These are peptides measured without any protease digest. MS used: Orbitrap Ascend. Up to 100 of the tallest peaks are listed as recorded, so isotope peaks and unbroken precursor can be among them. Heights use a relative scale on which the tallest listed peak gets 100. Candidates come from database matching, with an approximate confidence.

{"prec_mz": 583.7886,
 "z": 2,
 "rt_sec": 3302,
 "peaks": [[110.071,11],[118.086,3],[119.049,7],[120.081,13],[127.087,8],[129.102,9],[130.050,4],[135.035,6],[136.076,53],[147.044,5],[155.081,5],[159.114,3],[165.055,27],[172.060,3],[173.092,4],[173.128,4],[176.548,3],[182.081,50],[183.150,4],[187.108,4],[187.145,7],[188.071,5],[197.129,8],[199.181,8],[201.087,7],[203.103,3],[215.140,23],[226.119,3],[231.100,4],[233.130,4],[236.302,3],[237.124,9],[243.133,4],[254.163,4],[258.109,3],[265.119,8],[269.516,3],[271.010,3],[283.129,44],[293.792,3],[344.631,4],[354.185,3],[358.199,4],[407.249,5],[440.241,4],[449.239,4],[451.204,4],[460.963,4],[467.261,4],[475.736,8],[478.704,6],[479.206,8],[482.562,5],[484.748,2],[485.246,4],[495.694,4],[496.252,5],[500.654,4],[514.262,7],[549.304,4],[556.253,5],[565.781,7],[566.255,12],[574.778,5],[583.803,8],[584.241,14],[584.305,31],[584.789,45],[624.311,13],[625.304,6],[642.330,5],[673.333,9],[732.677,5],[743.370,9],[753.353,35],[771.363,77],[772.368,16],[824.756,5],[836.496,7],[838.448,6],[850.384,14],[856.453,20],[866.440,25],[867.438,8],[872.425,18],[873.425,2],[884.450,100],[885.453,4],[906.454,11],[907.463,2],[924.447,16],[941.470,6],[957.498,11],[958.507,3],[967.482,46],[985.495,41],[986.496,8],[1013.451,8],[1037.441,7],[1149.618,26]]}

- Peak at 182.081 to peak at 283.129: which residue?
  Peak-to-peak difference 101.048; matches threonine (T), residue mass 101.048.

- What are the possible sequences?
  ELDRQELTY
Confidence in the match: 99%

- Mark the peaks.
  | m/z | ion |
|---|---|
| 884.450 | b7+ |
| 771.363 | b6+ |
| 136.076 | immonium Y |
| 182.081 | y1+ |
| 967.482 | b8-H2O+ |
| 283.129 | y2+ |
| 985.495 | b8+ |
| 753.353 | b6-H2O+ |
| 866.440 | b7-H2O+ |
| 215.140 | a2+ |
| 856.453 | a7+ |
| 772.368 | b6+ isotope |
| 924.447 | y7+ |
| 624.311 | b5-H2O+ |
| 957.498 | a8+ |
| 743.370 | a6+ |
| 265.119 | y2-H2O+ |
| 986.496 | b8+ isotope |
| 867.438 | b7-H2O+ isotope |
| 514.262 | b4+ |
| 574.778 | parent-H2O++ |
| 496.252 | b4-H2O+ |
| 885.453 | b7+ isotope |
| 243.133 | b2+ |
| 258.109 | int(QE) |
| 958.507 | a8+ isotope |

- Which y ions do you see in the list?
  y1, y2 and y7.

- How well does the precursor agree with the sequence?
  The deviation from the calculated m/z of 583.7880 is +1.0 ppm.

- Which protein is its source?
  Ankyrin repeat domain-containing protein 40 (ANKRD40, Q6AI12), residues 281 to 289.